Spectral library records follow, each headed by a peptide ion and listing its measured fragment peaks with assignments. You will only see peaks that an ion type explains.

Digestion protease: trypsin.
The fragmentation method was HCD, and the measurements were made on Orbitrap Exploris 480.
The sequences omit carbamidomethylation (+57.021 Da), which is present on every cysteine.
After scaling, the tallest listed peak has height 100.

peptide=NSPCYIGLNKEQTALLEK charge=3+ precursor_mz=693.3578
129.102;32.1 (y1-H2O)
147.113;31.8 (y1)
174.087;100.0 (a2)
202.082;64.6 (b2)
230.095;17.3 (internal PC-CO)
258.090;36.6 (internal PC)
258.142;12.2 (y2-H2O)
276.156;17.7 (y2)
298.212;16.9 (internal ALL)
389.239;15.1 (y3)
421.153;28.2 (internal PCY)
534.237;14.8 (internal PCYI)
626.333;31.5 (y16 3+)
672.380;39.4 (y12 2+)
674.407;14.8 (y6)
728.923;27.4 (y13 2+)
802.458;20.2 (y7)
810.454;36.7 (y14 2+)
890.470;32.2 (y15 2+)
931.507;28.6 (y8)
938.995;92.9 (y16 2+)
1173.638;10.6 (y10)
1343.749;17.3 (y12)
Conf.: 0.99

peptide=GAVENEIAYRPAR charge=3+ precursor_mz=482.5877
101.071;50.9 (a2)
102.055;8.1 (Imm-E)
129.066;33.9 (b2)
136.076;7.8 (Imm-Y)
157.133;9.2 (internal IA-CO)
175.118;19.3 (y1)
185.128;8.8 (internal IA)
201.123;51.9 (internal VE-CO)
228.133;19.1 (b3)
229.116;13.6 (internal VE)
343.210;9.1 (y3)
488.267;14.2 (y8 2+)
545.292;56.1 (y9 2+)
600.806;11.9 (b11 2+)
601.307;14.6 (y10-NH3 2+)
609.813;100.0 (y10 2+)
659.347;36.5 (y11 2+)
716.389;9.3 (y6-NH3)
Conf.: 0.99

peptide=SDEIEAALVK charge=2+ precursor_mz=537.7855
102.055;37.9 (Imm-E)
129.102;45.7 (y1-H2O)
130.086;40.9 (y1-NH3)
147.113;55.9 (y1)
175.071;45.8 (a2)
203.066;100.0 (b2)
332.108;70.5 (b3)
385.207;22.9 (internal IEAA)
501.340;31.6 (y5)
630.383;99.5 (y6)
743.474;63.8 (y7)
872.509;44.2 (y8)
Conf.: 0.99